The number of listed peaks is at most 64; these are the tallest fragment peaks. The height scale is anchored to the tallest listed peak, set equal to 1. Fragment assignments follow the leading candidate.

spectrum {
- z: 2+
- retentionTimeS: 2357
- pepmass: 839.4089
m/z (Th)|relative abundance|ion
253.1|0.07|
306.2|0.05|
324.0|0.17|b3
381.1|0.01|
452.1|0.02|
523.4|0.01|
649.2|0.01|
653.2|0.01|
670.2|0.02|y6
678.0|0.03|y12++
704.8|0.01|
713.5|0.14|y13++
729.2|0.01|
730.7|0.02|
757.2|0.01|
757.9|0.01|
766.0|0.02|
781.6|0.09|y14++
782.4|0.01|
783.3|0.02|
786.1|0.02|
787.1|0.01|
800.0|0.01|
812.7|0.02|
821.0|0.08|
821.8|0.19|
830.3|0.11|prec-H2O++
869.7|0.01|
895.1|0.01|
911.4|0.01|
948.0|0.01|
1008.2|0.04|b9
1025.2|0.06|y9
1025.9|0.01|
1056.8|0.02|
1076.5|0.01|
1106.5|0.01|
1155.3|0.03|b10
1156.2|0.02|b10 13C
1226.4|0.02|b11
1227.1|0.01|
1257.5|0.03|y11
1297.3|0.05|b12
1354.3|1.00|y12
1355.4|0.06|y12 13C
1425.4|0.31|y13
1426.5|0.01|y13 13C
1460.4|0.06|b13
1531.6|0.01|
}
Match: DHAPTMNQLFAAYAK (99%)
Precursor mass error: +3.1 ppm | Backbone bonds with an ion: 10 of 14 | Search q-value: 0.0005 | Taxon: Trichococcus patagoniensis | Observed mass: 1676.803 Da | Residues whose order the peaks leave open: T5-M6, N7-L9, A14-K15

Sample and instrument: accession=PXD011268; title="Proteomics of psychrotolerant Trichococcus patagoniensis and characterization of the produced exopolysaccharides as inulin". Sample organism: Trichococcus patagoniensis. Recorded for this sample: strain: DSM 18806T; material: cells; treatment: growth at 30 °C; extract: French press lysate, in-gel tryptic digest; fraction: gel slice b. Proteolytic enzyme: trypsin. How were the spectra acquired? On LTQ Orbitrap, using CID. Fragment m/z values are accurate only to about 0.5.